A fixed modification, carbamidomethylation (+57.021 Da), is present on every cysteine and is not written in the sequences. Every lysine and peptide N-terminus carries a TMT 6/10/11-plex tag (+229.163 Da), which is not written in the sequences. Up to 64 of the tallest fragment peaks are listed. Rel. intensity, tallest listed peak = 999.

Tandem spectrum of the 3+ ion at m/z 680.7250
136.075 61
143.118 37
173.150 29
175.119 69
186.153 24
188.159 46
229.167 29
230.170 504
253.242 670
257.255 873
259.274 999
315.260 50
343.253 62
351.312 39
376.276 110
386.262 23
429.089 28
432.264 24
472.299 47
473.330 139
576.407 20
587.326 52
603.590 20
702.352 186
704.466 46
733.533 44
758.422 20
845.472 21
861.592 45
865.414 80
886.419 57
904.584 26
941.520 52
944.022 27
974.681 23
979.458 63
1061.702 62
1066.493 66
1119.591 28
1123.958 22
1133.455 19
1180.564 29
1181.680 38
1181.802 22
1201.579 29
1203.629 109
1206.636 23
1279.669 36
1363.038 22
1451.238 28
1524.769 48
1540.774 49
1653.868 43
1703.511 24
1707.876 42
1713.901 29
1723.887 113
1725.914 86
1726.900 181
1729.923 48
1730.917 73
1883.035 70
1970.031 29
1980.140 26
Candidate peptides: {"IEDDYNSLQKK": "99%"}
Formula: C82[13C]12H153N18[15N]3O28
Monoisotopic mass: 2039.1508 Da
Intensity explained: 24%
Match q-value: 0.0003
Neutral mass: 2039.153 Da
Order taken from the database: none
Annotation: 136.075 immonium Y, 230.170 cleaved tag, 315.260 a_1, 343.253 b_1, 376.276 y_1, 472.299 b_2, 587.326 b_3, 702.352 b_4, 733.533 y_2, 861.592 y_3, 865.414 b_5, 974.681 y_4, 979.458 b_6, 1061.702 y_5, 1066.493 b_7

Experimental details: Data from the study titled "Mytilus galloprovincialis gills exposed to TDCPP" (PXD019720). Organism of origin: Mytilus galloprovincialis. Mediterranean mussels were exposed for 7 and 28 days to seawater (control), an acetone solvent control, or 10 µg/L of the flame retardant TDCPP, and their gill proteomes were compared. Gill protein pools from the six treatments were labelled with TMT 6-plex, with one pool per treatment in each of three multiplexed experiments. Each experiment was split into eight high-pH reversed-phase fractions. Experimental condition: run type: fraction series; material: gills; mixed conditions: control, solvent control (acetone) and TDCPP 10 µg/L at 7 and 28 days; extract: high pH reversed-phase peptide fraction; fraction: fraction 4. Protease used: trypsin. Instrument = LTQ Orbitrap Elite.